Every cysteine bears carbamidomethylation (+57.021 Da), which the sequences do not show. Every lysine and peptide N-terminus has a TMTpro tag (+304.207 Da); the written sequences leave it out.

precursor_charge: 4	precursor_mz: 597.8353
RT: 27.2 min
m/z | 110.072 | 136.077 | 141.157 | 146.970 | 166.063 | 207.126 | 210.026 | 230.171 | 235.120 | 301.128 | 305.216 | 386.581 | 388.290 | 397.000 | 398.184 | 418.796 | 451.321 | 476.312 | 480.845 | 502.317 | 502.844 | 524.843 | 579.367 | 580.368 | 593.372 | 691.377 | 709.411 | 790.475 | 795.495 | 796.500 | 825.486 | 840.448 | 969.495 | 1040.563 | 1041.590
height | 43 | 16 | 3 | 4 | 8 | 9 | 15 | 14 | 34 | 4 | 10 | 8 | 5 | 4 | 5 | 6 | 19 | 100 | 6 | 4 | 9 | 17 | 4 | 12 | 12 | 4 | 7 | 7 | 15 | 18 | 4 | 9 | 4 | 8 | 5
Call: VKDPHYAEMEEK (prob. 0.99)
Mods: only the fixed ones
Formula: C88[13C]21H173N19[15N]6O31S
Theoretical neutral mass: 2387.2977 Da
Precursor mass error: +6.0 ppm
Intensity explained: 67%
Backbone bonds with an ion: 9 of 11
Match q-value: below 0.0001
Organism: Mus musculus
Annotated peaks:
  476.312 b3(2+)
  110.072 Imm-H
  235.120 int(PH)
  451.321 y1
  524.843 b4(2+)
  136.077 Imm-Y
  580.368 y2
  593.372 b5(2+)
  305.216 cleaved tag
  840.448 y4
  207.126 int(PH-28)
  709.411 y3
  418.796 b2(2+)
  398.184 int(PHY)
  969.495 y5

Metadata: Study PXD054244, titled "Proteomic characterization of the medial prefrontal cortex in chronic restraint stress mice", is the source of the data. Species of origin: Mus musculus. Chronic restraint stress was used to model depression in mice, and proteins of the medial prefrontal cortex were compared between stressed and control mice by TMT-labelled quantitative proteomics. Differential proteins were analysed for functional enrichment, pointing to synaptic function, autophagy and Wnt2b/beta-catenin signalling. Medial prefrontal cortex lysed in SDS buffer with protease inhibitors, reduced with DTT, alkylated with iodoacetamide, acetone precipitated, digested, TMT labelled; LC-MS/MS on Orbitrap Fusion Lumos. Experimental condition: material: medial prefrontal cortex. Enzyme: trypsin. Measured on Orbitrap Fusion Lumos.